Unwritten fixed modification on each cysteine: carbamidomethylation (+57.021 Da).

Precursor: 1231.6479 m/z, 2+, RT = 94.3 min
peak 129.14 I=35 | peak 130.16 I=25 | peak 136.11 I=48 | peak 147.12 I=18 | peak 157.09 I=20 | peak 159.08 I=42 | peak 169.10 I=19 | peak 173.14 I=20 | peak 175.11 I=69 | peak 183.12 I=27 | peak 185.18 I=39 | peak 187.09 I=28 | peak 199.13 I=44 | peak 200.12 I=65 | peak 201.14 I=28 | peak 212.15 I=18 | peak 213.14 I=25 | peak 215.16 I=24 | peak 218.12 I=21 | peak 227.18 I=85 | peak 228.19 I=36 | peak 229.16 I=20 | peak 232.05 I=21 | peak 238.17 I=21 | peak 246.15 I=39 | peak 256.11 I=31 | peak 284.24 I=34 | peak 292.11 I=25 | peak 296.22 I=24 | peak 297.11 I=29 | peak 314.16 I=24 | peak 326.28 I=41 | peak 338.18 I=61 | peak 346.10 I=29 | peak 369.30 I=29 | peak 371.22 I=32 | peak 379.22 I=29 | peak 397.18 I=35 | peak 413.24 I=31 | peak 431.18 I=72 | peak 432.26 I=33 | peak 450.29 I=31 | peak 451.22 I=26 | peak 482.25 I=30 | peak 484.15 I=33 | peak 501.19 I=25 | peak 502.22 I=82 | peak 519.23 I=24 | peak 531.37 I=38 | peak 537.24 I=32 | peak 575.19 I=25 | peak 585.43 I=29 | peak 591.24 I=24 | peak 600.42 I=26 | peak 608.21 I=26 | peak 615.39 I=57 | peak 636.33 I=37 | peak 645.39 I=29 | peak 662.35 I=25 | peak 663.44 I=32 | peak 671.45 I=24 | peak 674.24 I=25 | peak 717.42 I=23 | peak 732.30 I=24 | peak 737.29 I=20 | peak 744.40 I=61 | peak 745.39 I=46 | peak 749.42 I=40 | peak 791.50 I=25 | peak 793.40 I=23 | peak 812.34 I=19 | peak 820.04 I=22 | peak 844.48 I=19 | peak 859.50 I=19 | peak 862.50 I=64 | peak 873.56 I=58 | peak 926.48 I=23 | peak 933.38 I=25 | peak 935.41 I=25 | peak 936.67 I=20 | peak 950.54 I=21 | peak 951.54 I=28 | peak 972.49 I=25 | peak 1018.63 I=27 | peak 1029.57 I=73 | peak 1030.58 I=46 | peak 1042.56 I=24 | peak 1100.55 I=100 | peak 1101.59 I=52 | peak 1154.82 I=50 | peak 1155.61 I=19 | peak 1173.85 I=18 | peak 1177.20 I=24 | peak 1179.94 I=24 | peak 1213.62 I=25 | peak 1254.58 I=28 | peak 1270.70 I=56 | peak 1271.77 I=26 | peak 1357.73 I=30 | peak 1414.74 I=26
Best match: LIVSSYQAVSGSGIAGVEELAGQAR
Confidence: confident
PTMs: none | Chemical formula: C106H176N30O37 | Error: -0.0 ppm | Organism: Mycolicibacterium smegmatis | Observed mass: 2461.281 Da
Peaks accounted for: 136.11 imm. Y, 157.09 y1-H2O, 175.11 y1, 199.13 a2, 227.18 b2, 246.15 y2, 326.28 b3, 413.24 b4, 431.18 y4, 482.25 b5-H2O, 502.22 y5, 615.39 y6, 636.33 y13^2+, 645.39 b6-H2O, 663.44 b6, 744.40 y7, 791.50 b7, 844.48 b8-H2O, 862.50 b8, 873.56 y8, 972.49 y9, 1029.57 y10, 1030.58 y10 isotope, 1100.55 y11, 1101.59 y11 isotope, 1213.62 y12, 1270.70 y13, 1271.77 y13 isotope, 1357.73 y14, 1414.74 y15

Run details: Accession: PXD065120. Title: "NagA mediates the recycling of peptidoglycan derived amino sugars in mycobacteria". Sample: Mycolicibacterium smegmatis. Sample conditions: material: whole cells; medium: Middlebrook 7H9; time: mid-exponential phase (OD600 0.8); genotype: nagA deletion mutant. Proteolytic enzyme: trypsin. Analysis was carried out on Orbitrap Fusion. Expect fragment mass errors of up to 0.5 m/z.